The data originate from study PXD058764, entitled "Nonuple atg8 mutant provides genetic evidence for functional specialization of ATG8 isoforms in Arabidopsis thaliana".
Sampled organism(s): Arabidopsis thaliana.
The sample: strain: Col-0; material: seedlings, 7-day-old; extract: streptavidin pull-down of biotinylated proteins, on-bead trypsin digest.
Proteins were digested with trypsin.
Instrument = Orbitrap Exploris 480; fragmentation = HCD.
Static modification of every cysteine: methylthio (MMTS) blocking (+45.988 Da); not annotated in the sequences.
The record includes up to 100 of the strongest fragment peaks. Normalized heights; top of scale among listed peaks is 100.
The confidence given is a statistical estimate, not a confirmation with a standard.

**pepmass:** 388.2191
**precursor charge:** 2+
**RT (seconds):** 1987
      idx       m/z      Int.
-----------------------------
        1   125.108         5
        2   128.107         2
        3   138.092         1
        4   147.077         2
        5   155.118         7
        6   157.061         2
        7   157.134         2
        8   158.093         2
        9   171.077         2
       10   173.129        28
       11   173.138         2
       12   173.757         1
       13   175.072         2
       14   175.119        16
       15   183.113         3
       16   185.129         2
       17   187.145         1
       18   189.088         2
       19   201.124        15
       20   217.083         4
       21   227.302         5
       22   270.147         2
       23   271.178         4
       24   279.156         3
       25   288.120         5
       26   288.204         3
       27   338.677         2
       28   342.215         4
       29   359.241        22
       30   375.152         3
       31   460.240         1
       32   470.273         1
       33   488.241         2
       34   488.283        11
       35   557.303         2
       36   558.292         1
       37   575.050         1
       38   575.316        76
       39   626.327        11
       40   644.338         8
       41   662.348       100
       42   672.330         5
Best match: LSSEALR [secure, 99%]
Modifications: none | Calculated monoisotopic mass: 774.4236 Da | Error: +0.1 ppm | Share of listed intensity explained: 88% | Cleavages seen: 6 of 6 | Measured neutral mass: 774.424 Da | Stretches of unproven order: none
Fragment assignments: [(147.077, "internal SS-CO"), (157.061, "internal SS-H2O"), (157.134, "internal AL-CO"), (158.093, "y1-NH3"), (173.129, "a2"), (175.072, "internal SS"), (175.119, "y1"), (183.113, "b2-H2O"), (185.129, "internal AL"), (189.088, "internal SE-CO"), (201.124, "b2"), (217.083, "internal SE"), (270.147, "b3-H2O"), (271.178, "y2-NH3"), (279.156, "y5-H2O(2+)"), (288.120, "internal SEA"), (288.204, "y2"), (342.215, "y3-NH3"), (359.241, "y3"), (375.152, "internal SSEA"), (460.240, "a5"), (470.273, "y4-H2O"), (488.241, "b5"), (488.283, "y4"), (557.303, "y5-H2O"), (558.292, "y5-NH3"), (575.316, "y5"), (644.338, "y6-H2O"), (662.348, "y6")]